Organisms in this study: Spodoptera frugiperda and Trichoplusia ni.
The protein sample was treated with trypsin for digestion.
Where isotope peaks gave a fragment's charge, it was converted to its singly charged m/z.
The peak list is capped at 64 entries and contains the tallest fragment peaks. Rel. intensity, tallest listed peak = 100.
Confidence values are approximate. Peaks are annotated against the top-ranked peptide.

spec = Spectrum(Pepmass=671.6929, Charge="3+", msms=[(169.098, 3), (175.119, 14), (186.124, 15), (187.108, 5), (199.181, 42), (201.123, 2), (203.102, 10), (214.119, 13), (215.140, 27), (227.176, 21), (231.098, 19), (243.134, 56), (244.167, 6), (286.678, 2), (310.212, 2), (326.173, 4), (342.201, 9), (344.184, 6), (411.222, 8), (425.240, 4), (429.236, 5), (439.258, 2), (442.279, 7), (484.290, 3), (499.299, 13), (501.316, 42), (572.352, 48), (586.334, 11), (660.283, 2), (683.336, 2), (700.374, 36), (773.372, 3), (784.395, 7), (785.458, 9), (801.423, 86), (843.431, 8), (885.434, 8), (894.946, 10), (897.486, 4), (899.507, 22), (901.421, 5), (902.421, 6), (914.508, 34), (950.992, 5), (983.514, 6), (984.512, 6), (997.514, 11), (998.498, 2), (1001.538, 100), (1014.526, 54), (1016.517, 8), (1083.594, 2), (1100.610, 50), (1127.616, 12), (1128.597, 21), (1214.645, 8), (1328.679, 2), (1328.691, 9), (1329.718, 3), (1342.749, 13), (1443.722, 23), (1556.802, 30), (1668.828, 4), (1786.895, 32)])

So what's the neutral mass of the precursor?
Neutral mass = 3 × (m/z − 1.00728) = 2012.057 Da.

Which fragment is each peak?
175.119 (y1), 501.316 (y4), 572.352 (y5), 286.678 (y5 2+), 785.458 (y7), 899.507 (y8), 1014.526 (y9), 1127.616 (y10), 1214.645 (y11), 1328.691 (y12), 1443.722 (y13), 1556.802 (y14), 843.431 (y15 2+), 1786.895 (y16), 227.176 (b2), 484.290 (y4-NH3), 997.514 (y9-NH3), 1668.828 (y15-NH3), 885.434 (y16-NH3 2+), 310.212 (b3-H2O), 439.258 (b4-H2O), 199.181 (a2), 326.173 (int. LTE-H2O), 344.184 (int. LTE)

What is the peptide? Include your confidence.
LLTELDNSIDNNVAPTKR (prob. 0.99)